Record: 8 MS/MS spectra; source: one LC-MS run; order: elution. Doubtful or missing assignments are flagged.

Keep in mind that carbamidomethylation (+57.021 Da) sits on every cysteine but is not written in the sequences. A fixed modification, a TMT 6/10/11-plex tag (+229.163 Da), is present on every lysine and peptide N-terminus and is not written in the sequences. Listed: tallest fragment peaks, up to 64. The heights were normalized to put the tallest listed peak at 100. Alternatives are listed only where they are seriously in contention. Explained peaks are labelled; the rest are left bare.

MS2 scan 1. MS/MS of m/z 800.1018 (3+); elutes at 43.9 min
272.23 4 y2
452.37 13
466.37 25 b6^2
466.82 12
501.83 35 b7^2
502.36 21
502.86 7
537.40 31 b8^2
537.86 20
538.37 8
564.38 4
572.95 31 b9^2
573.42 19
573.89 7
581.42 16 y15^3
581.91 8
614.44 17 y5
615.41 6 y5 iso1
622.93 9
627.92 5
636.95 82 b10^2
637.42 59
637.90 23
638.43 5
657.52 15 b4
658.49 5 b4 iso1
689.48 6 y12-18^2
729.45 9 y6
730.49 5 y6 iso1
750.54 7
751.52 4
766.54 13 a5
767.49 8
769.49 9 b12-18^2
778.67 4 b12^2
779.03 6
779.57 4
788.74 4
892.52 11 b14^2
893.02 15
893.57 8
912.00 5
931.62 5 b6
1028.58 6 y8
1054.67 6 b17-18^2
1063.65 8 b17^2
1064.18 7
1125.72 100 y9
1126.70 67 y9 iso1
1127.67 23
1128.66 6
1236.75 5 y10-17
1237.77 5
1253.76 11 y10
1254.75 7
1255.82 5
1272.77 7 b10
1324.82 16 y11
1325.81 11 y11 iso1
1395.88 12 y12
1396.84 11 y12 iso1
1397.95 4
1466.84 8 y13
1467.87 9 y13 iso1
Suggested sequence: VLSQHHAAAQPWIN[+0.9840]QTIPR at M+1 - 90%
Mods: deamidation on N14
Backbone bonds with an ion: 11 of 18
Precursor neutral mass: 2397.284 Da (M+1 peak)

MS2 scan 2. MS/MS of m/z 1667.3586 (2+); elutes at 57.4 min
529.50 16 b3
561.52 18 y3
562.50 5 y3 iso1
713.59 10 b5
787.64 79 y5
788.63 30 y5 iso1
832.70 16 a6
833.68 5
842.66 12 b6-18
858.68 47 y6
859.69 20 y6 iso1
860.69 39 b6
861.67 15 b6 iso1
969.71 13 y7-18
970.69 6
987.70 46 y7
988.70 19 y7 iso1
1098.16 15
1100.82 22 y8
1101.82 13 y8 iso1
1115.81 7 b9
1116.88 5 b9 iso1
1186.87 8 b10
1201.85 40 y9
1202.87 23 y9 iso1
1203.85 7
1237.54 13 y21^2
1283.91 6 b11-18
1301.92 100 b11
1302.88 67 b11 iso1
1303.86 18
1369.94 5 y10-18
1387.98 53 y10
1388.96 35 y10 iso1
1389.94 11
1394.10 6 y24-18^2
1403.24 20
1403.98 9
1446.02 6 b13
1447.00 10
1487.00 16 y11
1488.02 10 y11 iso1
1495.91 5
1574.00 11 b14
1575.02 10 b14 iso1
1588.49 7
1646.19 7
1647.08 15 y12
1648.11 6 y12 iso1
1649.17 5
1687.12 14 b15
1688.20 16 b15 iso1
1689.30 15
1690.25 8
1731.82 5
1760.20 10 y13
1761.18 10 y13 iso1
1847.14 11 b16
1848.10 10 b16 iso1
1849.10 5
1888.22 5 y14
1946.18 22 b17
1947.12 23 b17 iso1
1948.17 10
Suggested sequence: VLSPSFPGTAN[+0.9840]GSQLCVWTIEAPEGQK at M+1 - 75%; or VLSPSFPGTAN[+0.9840]GSQ[+0.9840]LCVWTIEAPEGQK - 10%
The extra dalton could be deamidation or an isotope peak.
Precursor neutral mass: 3332.703 Da (M+1 peak)

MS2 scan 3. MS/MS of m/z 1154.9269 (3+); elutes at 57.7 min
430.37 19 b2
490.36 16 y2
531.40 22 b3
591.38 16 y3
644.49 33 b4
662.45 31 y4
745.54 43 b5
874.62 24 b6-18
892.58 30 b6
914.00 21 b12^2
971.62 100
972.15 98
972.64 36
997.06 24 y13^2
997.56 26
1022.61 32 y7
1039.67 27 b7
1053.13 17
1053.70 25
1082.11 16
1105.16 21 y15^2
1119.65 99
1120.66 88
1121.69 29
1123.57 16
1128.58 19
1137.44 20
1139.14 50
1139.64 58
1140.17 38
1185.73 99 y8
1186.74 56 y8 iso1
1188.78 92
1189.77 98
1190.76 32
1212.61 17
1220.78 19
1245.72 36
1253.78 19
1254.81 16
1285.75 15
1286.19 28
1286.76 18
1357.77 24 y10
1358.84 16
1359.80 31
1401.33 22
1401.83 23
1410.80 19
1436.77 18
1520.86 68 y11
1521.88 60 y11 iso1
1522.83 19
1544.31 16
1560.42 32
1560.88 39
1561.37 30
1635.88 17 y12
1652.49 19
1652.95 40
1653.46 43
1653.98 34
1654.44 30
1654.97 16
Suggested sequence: ISTLTFFNVSEKDYGN[+0.9840]YTCVATNK at M+2 - 80%
Precursor neutral mass: 3461.759 Da (M+2 peak)

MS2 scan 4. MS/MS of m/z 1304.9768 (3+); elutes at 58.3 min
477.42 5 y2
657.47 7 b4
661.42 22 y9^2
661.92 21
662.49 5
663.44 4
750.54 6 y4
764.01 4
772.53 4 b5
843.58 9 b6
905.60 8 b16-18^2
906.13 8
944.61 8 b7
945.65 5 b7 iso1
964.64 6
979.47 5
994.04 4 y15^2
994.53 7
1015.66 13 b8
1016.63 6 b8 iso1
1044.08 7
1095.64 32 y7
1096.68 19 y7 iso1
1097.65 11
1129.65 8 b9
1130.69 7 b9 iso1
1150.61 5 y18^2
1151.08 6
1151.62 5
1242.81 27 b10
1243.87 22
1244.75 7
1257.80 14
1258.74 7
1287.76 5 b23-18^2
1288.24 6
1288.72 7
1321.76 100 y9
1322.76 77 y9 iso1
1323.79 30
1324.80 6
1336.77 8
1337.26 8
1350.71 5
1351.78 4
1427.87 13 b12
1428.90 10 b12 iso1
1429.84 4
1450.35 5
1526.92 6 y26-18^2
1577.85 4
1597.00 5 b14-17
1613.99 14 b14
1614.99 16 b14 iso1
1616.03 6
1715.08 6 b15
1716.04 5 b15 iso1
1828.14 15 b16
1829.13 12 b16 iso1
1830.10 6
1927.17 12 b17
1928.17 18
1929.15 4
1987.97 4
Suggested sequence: QSIVN[+0.9840]ATANLGQSVTLVCDADGFPEPTM[+15.9949]SWTK - 85%; or Q[+0.9840]SIVNATANLGQSVTLVCDADGFPEPTM[+15.9949]SWTK - 10%
The site of the modification is ambiguous.
Mods: deamidation on N5 and oxidation on M28
Backbone bonds with an ion: 16 of 31
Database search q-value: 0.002
Precursor neutral mass: 3911.909 Da

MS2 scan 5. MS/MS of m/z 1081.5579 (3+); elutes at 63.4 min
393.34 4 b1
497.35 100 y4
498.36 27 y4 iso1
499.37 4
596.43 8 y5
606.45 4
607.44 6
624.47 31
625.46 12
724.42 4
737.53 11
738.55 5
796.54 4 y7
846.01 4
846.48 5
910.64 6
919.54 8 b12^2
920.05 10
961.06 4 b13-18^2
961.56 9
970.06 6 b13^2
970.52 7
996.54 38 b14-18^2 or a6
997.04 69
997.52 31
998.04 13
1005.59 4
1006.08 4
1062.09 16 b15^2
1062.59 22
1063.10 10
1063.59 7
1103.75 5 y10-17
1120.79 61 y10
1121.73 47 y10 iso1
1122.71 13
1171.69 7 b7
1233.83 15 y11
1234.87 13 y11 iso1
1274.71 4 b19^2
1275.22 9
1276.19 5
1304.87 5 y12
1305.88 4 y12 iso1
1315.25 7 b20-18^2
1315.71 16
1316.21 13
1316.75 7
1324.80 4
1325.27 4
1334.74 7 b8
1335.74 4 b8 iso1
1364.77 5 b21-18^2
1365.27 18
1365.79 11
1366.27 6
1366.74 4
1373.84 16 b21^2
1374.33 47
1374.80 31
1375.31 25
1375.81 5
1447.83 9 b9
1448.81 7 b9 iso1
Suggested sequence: YPQDYQFYIQN[+0.9840]FTALPLNTVVPPQR - 60%; or YPQDYQFYIQ[+0.9840]NFTALPLNTVVPPQR - 25%
The site of the modification is ambiguous.
Precursor neutral mass: 3241.652 Da

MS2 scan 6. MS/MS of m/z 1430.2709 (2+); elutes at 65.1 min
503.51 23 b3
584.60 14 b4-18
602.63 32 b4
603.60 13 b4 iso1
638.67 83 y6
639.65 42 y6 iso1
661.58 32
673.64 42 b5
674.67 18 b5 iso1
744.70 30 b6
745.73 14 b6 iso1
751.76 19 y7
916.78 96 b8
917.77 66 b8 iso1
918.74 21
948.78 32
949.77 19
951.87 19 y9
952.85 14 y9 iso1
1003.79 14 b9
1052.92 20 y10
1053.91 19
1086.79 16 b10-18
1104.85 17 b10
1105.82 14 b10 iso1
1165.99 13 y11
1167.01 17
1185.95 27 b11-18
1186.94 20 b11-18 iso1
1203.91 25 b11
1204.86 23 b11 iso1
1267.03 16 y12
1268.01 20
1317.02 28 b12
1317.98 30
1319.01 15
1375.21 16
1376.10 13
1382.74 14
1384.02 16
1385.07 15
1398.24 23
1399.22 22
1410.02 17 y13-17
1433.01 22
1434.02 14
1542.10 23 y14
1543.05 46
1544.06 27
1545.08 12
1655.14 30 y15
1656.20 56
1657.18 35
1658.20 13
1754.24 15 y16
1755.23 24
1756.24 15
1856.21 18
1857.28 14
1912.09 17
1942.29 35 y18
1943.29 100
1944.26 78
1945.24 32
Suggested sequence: SVSVAAGDSTVLN[+0.9840]CTLTSLLPVGPIR at M+2 - 90%
Mods: deamidation on N13
Backbone bonds with an ion: 15 of 25
Precursor neutral mass: 2858.527 Da (M+2 peak)

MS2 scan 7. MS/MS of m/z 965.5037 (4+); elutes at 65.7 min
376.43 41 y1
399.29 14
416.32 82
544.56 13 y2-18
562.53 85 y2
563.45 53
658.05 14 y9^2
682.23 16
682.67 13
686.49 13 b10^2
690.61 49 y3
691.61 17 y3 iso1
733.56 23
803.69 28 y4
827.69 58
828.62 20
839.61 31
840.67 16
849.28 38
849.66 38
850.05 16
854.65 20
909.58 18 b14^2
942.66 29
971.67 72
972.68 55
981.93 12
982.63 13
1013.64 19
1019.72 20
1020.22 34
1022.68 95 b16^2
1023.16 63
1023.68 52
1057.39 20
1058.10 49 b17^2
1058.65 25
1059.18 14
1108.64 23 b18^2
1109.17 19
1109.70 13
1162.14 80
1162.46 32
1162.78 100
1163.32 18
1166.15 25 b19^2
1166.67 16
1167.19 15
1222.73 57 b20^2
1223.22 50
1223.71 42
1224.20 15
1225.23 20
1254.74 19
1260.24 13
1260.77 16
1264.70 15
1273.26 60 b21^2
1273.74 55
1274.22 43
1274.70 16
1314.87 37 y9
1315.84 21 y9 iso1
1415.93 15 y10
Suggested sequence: ICTLVHTAMDSPM[+15.9949]DLIATN[+0.9840]ITPTEALLQWK - 60%; or ICTLVHTAM[+15.9949]DSPMDLIATN[+0.9840]ITPTEALLQWK - 15%
The site of the modification is ambiguous.
Precursor neutral mass: 3857.986 Da

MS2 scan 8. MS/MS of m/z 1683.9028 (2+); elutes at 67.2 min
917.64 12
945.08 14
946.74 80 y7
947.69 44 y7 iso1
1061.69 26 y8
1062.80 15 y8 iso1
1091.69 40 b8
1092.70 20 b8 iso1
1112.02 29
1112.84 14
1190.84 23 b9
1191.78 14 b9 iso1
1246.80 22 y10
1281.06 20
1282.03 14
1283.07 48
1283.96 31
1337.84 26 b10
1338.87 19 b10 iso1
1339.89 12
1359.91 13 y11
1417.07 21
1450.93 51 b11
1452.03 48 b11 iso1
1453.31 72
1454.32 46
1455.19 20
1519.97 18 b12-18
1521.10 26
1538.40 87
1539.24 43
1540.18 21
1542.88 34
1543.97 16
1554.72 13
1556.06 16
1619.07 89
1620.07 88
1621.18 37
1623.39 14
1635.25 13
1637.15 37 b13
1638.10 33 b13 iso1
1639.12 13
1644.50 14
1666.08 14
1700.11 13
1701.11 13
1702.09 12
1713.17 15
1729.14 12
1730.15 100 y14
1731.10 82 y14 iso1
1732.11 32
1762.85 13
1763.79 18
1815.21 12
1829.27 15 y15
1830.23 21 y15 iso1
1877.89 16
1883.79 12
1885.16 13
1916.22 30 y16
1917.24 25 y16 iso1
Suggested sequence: GLYGINEDVFLSVPCILGQN[+0.9840]GISDVVK at M+1 - 85%
Mods: deamidation on N20
Backbone bonds with an ion: 10 of 26
Precursor neutral mass: 3365.791 Da (M+1 peak)

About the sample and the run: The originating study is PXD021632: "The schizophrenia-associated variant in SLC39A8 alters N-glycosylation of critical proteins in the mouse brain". The sample derives from Mus musculus. Experimental condition: material: cerebral cortex; time: adult; extract: N-glycopeptides (HILIC and multi-lectin enrichment, PNGase F deglycosylated); fraction: 13. The protease here was trypsin. Setup: Orbitrap Fusion Lumos, CID. The fragment scans are low resolution (about ±0.5 m/z).